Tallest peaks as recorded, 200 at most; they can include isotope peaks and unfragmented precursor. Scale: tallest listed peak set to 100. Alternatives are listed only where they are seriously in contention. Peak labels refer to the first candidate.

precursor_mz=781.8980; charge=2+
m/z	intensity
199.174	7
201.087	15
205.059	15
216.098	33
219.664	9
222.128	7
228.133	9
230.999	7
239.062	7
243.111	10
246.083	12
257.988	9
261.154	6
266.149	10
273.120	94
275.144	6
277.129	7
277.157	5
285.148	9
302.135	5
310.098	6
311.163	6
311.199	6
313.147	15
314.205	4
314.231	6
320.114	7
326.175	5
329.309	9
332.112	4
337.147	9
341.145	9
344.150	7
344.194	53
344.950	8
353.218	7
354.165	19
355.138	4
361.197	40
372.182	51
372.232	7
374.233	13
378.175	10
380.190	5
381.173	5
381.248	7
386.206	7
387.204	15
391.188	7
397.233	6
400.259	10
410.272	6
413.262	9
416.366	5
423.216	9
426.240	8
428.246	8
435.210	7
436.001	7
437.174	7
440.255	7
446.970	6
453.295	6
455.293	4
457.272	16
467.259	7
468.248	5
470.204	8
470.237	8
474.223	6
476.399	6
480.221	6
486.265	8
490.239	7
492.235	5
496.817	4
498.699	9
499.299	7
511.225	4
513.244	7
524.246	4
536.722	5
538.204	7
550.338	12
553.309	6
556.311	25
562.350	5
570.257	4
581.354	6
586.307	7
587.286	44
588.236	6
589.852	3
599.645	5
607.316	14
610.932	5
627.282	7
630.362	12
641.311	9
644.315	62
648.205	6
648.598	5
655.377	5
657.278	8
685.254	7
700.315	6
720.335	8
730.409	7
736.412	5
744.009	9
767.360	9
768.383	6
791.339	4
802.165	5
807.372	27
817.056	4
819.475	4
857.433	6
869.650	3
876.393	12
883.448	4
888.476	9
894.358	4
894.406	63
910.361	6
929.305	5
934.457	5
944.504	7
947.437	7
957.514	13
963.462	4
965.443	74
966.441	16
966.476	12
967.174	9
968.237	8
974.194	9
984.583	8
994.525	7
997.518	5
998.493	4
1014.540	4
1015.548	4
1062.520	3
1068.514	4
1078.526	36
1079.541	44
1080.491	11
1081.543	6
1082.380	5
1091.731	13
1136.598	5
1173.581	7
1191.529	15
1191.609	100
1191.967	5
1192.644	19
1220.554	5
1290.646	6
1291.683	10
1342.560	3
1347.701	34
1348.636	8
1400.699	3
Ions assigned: 216.098 b2 | 273.120 b3 | 344.194 a4 | 361.197 y2 | 372.182 b4 | 467.259 b5-H2O | 468.248 b5-NH3 | 470.204 int(GPEW) | 474.223 y8-H2O²⁺ | 490.239 y3 | 570.257 y4-NH3 | 587.286 y4 | 627.282 y5-NH3 | 644.315 y5 | 807.372 y6 | 876.393 y7-H2O | 894.406 y7 | 947.437 y8-H2O | 965.443 y8 | 966.441 y8 M+1 | 1078.526 y9 | 1191.609 y10 | 1347.701 y12
Proposed peptide: SQGVILASYGPEWR
Conf.: high
Lower-ranked matches: -
Modified residues: none
Mass error: -4.8 ppm
Intensity explained: 42%
Bonds covered: 11 of 13
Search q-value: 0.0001
Neutral mass: 1561.781 Da

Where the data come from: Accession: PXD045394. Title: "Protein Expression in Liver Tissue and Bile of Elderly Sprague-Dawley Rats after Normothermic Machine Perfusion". The biological material was derived from Rattus norvegicus. Recorded for this sample: strain: Sprague-Dawley; material: liver tissue. Digested with trypsin. Data acquired on impact II.